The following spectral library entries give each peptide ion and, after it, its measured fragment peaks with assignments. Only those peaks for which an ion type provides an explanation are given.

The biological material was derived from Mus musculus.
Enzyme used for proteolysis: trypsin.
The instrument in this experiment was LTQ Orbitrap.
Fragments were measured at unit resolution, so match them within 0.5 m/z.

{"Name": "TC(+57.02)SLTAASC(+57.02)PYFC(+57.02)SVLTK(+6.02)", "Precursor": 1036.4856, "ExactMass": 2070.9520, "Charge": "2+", "masses": [367.35, 545.23, 553.31, 616.12, 617.02, 634.29, 687.18, 705.18, 713.27, 773.99, 775.11, 792.21, 934.23, 935.27, 952.33, 1006.27, 1120.46, 1121.58, 1280.28, 1281.34, 1341.22, 1367.43, 1368.41, 1420.43, 1438.46, 1439.50, 1491.69, 1509.44, 1510.60, 1592.55, 1687.63, 1705.32, 1706.35, 1810.72, 1818.44], "heights": [8, 6, 8, 11, 4, 5, 29, 6, 12, 20, 6, 14, 35, 6, 12, 19, 96, 24, 75, 33, 8, 100, 34, 14, 60, 11, 6, 34, 14, 5, 8, 9, 4, 5, 5], "ion": ["y3", "b5-H2O", "y5", "b6-H2O", "b6-H2O isotope", "b6", "b7-H2O", "b7", "y6", "b8-H2O", "b8-H2O isotope", "b8", "b9-H2O", "b9-H2O isotope", "b9", "y8-NH3", "y9", "y9 isotope", "y10", "y10 isotope", "b12-H2O", "y11", "y11 isotope", "y12-H2O", "y12", "y12 isotope", "y13-H2O", "y13", "y13 isotope", "y14-H2O", "b15-H2O", "b15", "b15 isotope", "y16", "b16"]}
Confidence: very high, 99%

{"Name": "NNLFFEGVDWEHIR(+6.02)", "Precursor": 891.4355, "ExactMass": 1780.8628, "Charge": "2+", "masses": [324.24, 325.15, 342.24, 431.41, 489.34, 560.43, 636.43, 720.80, 746.46, 747.59, 768.44, 777.55, 805.34, 861.43, 862.48, 882.79, 960.57, 1017.57, 1018.62, 1146.59, 1147.57, 1293.59, 1294.65, 1440.66, 1441.69, 1488.63, 1489.68], "heights": [7, 8, 25, 20, 8, 22, 6, 18, 100, 25, 7, 43, 8, 84, 22, 65, 21, 94, 35, 42, 16, 88, 53, 56, 25, 11, 9], "ion": ["b3-H2O", "b3-NH3", "b3", "y3", "b4", "y4", "b5", "y11(2+)", "y5", "y5 isotope", "y12-H2O(2+)", "y12(2+)", "b7-NH3", "y6", "y6 isotope", "precursor-H2O(2+)", "y7", "y8", "y8 isotope", "y9", "y9 isotope", "y10", "y10 isotope", "y11", "y11 isotope", "b12", "b12 isotope"]}
Confidence: very high, 99%

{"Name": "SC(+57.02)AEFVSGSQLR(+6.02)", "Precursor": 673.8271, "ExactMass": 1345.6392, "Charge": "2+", "masses": [294.21, 319.04, 422.14, 448.19, 509.37, 566.26, 567.27, 577.20, 595.08, 630.27, 635.30, 653.31, 664.82, 694.16, 752.28, 781.18, 820.24, 838.26, 899.37, 907.23, 925.27, 1028.44, 1166.36], "heights": [12, 6, 16, 16, 13, 64, 5, 10, 25, 42, 9, 100, 39, 31, 55, 27, 5, 5, 52, 6, 7, 17, 10], "ion": ["y2", "b3", "y3", "b4", "y4", "y5", "y5 isotope", "b5-H2O", "b5", "y11(2+)", "y6-H2O", "y6", "precursor-H2O(2+)", "b6", "y7", "b7", "b8-H2O", "b8", "y8", "b9-H2O", "b9", "y9", "b11"]}
Confidence: very high, 99%

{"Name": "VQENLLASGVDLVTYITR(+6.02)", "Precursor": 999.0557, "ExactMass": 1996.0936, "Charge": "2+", "masses": [395.30, 558.40, 584.39, 659.33, 660.42, 740.60, 751.43, 758.56, 759.72, 768.47, 838.30, 871.61, 986.61, 987.66, 989.90, 1085.68, 1142.53, 1143.72, 1229.70, 1230.77, 1300.69, 1301.74, 1321.71, 1338.53, 1339.68, 1413.73, 1414.81, 1602.67], "heights": [21, 22, 11, 79, 15, 9, 18, 26, 15, 17, 14, 22, 59, 19, 15, 19, 71, 20, 100, 40, 66, 36, 16, 30, 18, 29, 27, 13], "ion": ["y3", "y4", "b5", "y5", "y5 isotope", "y6-H2O or a7", "b7-NH3", "y6", "y6 isotope", "b7", "b8-NH3", "y7", "y8", "y8 isotope", "precursor-H2O(2+)", "y9", "y10", "y10 isotope", "y11", "y11 isotope", "y12", "y12 isotope", "b13-NH3", "b13", "b13 isotope", "y13", "y13 isotope", "b15"]}
Confidence: very high, 99%

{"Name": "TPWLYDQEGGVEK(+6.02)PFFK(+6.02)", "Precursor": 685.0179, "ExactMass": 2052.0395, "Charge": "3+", "masses": [300.26, 385.26, 498.28, 510.76, 544.41, 619.27, 639.50, 651.47, 776.36, 778.53, 807.60, 835.29, 928.21], "heights": [4, 4, 6, 5, 5, 17, 14, 27, 4, 100, 6, 29, 54], "ion": ["y2", "b3", "b4", "y9(2+)", "y4", "y15(3+)", "y11(2+)", "y16(3+)", "b6", "y13(2+)", "y6", "y14(2+)", "y15(2+)"]}
Confidence: very high, 99%

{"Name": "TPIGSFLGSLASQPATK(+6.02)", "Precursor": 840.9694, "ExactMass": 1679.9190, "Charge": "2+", "masses": [341.11, 422.31, 550.34, 637.37, 708.35, 709.39, 716.34, 755.28, 773.37, 790.44, 831.79, 908.43, 965.41, 973.47, 1026.45, 1044.42, 1078.51, 1131.54, 1259.64, 1260.61], "heights": [24, 90, 14, 62, 49, 11, 10, 18, 13, 13, 33, 28, 100, 13, 9, 17, 42, 10, 73, 10], "ion": ["a4", "y4", "y5", "y6", "y7", "y7 isotope", "b7", "b8-H2O", "b8", "y16(2+)", "precursor-H2O(2+)", "y9", "y10", "b10", "b11-H2O", "b11", "y11", "b12", "b13", "b13 isotope"]}
Confidence: very high, 99%